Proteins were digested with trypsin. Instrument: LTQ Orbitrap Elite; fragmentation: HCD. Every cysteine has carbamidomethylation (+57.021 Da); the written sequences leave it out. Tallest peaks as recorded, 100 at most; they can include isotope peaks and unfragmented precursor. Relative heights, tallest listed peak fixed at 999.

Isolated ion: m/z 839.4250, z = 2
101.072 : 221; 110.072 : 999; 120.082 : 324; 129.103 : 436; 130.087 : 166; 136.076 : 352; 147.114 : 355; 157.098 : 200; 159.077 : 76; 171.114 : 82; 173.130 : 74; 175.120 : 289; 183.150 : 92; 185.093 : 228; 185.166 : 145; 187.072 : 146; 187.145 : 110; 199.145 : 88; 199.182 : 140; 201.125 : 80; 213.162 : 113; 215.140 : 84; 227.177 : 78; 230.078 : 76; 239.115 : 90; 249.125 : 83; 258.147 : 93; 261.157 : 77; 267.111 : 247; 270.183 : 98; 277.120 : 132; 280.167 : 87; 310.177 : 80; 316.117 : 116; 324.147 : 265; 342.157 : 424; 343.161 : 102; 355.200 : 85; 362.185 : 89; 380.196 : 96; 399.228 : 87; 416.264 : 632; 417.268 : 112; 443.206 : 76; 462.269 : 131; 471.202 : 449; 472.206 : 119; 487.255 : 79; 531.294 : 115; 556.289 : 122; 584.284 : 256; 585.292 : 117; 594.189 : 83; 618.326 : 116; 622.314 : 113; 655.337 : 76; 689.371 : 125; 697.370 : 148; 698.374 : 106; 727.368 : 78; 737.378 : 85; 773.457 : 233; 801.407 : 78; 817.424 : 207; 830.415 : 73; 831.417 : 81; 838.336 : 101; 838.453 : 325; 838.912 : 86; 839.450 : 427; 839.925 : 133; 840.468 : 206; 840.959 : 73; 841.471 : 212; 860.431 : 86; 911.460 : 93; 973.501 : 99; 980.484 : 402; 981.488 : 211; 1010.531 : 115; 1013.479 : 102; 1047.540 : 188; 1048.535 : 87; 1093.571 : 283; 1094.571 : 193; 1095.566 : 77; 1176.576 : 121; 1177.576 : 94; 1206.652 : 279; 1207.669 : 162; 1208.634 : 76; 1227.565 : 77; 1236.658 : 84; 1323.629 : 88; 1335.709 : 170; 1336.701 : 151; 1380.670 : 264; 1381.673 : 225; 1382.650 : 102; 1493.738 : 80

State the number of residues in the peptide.
It contains 15 residues.

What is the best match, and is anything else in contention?
SPIGFENCPTISVTR
Confidence: 99%
Next best: -

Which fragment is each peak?
immonium F at 120.082 | a2 at 157.098 | y1 at 175.120 | b2 at 185.093 | a3 at 270.183 | b3-H2O at 280.167 | b4 at 355.200 | y4 at 462.269 | y7 at 773.457 | precursor-H2O++ at 830.415 | y9 at 1047.540 | y9 isotope at 1048.535 | y10 at 1176.576 | y10 isotope at 1177.576 | y11 at 1323.629 | y12 at 1380.670 | y12 isotope at 1381.673 | y13 at 1493.738

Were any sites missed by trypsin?
It has none.

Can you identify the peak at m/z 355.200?
The annotation at m/z 355.200 is b4, which stands for the first 4 residues (SPIG), charge 1+.

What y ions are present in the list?
y1, y4, y7, y9, y10, y11, y12 and y13.